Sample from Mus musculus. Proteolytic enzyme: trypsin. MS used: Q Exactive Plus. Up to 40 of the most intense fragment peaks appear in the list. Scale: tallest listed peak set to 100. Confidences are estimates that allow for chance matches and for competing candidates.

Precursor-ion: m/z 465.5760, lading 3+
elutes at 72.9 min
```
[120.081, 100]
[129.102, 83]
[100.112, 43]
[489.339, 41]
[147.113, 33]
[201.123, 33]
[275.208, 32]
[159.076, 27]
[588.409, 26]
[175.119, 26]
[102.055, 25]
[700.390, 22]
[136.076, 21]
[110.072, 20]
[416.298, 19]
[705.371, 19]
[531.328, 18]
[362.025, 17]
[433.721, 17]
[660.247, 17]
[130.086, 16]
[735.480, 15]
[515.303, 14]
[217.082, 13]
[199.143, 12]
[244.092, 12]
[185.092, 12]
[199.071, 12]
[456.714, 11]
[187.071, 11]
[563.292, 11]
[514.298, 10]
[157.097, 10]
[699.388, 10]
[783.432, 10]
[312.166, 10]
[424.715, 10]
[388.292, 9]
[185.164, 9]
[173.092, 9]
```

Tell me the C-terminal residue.
The residue is lysine (K).

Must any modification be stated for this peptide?
Yes, this peptide carries deamidation on N2.

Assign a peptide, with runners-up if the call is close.
TN[Deamidated]AENEFVTIKK (confidence 0.95)

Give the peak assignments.
imm. F (120.08), y1-H2O (129.10), y4 (489.34), y1 (147.11), y2 (275.21), y5 (588.41), imm. E (102.06), b6 (660.25), y1-NH3 (130.09), y6 (735.48), b2 (217.08), b2-H2O (199.07), y3 (388.29)

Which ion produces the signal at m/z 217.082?
Ion b2 is the peak at m/z 217.082: the first 2 residues (TN), charge 1+.

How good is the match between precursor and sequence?
Against the calculated m/z of 465.5769, the error is -2.0 ppm.